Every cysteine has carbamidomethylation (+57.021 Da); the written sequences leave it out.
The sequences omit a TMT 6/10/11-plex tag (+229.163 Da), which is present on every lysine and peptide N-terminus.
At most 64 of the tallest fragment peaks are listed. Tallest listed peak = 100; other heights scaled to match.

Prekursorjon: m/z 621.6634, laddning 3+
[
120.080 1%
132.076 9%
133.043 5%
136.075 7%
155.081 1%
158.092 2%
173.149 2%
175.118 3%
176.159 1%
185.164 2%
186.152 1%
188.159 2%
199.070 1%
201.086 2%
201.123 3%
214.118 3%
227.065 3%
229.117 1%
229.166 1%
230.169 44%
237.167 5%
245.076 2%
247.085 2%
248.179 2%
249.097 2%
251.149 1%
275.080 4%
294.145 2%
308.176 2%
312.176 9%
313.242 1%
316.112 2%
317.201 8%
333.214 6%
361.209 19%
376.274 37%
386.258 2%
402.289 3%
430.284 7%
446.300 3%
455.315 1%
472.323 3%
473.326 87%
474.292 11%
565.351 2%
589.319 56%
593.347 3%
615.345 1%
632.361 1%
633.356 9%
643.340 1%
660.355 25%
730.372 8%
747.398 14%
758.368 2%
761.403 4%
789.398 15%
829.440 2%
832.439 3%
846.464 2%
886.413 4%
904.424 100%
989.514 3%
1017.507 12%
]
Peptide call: MLDAEDLVNCPK (confidence 99%)
PTMs: only the fixed ones; Elemental formula: C74[13C]8H137N17[15N]2O25S2; Theoretical neutral mass: 1861.9684 Da; Error: +0.0 ppm; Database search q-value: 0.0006; Observed mass: 1861.968 Da
Explained peaks:
[
120.080 1% = none
132.076 9% = none
133.043 5% = imm. C(cam)
136.075 7% = none
155.081 1% = none
158.092 2% = none
173.149 2% = none
175.118 3% = none
176.159 1% = none
185.164 2% = none
186.152 1% = none
188.159 2% = none
199.070 1% = none
201.086 2% = int AE
201.123 3% = int LD-28
214.118 3% = int VN
227.065 3% = int ED-18
229.117 1% = int LD
229.166 1% = none
230.169 44% = intact tag
237.167 5% = y2^2+
245.076 2% = int ED
247.085 2% = int NC-28
248.179 2% = none
249.097 2% = none
251.149 1% = none
275.080 4% = int NC
294.145 2% = none
308.176 2% = none
312.176 9% = none
313.242 1% = none
316.112 2% = int DAE
317.201 8% = none
333.214 6% = a1
361.209 19% = b1
376.274 37% = y1
386.258 2% = none
402.289 3% = none
430.284 7% = none
446.300 3% = a2
455.315 1% = y2-18
472.323 3% = none
473.326 87% = y2
474.292 11% = b2
565.351 2% = none
589.319 56% = b3
593.347 3% = none
615.345 1% = y3-18
632.361 1% = a4
633.356 9% = y3
643.340 1% = none
660.355 25% = b4
730.372 8% = y4-17
747.398 14% = y4
758.368 2% = none
761.403 4% = a5
789.398 15% = b5
829.440 2% = y5-17
832.439 3% = none
846.464 2% = y5
886.413 4% = b6-18
904.424 100% = b6
989.514 3% = a7
1017.507 12% = b7
]

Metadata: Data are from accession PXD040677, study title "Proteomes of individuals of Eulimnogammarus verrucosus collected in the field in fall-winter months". Conditions of this sample: organism: Eulimnogammarus verrucosus; material: whole body; setting: lake littoral, field collected. Digested with trypsin. The instrument in this experiment was Q Exactive HF. The peak lists were processed by MaxQuant, which moves fragments of known charge to their 1+ m/z.